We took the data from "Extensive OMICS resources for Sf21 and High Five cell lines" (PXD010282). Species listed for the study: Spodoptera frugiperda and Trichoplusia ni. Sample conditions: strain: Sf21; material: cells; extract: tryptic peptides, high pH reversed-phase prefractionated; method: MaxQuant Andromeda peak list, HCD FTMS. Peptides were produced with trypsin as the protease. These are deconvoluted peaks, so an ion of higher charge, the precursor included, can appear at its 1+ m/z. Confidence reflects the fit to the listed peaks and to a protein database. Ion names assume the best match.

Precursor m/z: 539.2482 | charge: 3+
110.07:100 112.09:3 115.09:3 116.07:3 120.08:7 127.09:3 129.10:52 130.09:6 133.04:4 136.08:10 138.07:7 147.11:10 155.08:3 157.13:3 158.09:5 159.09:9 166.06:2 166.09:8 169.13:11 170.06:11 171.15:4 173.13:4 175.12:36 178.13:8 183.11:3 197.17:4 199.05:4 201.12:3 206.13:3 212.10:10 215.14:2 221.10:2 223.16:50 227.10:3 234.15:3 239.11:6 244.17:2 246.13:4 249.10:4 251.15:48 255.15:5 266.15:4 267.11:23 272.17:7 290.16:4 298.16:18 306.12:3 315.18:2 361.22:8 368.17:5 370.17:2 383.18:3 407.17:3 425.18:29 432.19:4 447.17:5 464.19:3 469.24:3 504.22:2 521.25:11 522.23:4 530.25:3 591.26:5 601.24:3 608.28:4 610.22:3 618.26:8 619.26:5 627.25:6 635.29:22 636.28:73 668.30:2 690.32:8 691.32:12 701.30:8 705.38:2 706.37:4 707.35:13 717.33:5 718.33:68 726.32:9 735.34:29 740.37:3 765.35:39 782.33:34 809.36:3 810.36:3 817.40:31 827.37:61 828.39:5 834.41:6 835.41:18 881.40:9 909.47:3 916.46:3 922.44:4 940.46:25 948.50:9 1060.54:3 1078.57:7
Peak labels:
m/z 175.12: y1
m/z 361.22: y3
m/z 521.25: y4
m/z 635.29: y5
m/z 782.33: y6
m/z 881.40: y7
m/z 267.11: b2
m/z 425.18: b4
m/z 522.23: b5
m/z 636.28: b6
m/z 735.34: b7
m/z 834.41: b8
m/z 158.09: y1-NH3
m/z 718.33: y6-CH4SO
m/z 817.40: y7-CH4SO
m/z 249.10: b2-H2O
m/z 407.17: b4-H2O
m/z 504.22: b5-H2O
m/z 618.26: b6-H2O
m/z 717.33: b7-H2O
m/z 239.11: a2
m/z 608.28: a6
m/z 707.35: a7
m/z 127.09: int(GP-CO)
m/z 155.08: int(GP)
m/z 212.10: int(PN)
m/z 370.17: int(TGPN)
m/z 110.07: imm(H)
m/z 112.09: imm(R-NH3)
m/z 133.04: imm(C(cam))
Interpretation: HETGPNVVM[Oxidation]NC[Carbamidomethyl]SVR - near certain
Modifications: oxidation on M9 and carbamidomethylation on C11
Elemental formula: C64H106N22O23S2
Mass error: -0.9 ppm
Share of listed intensity explained: 48%
Cleavages seen: 10 of 13
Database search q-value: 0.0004
Neutral mass: 1614.723 Da
Order not shown by the fragments: H1-E2, T3-G4, S12-V13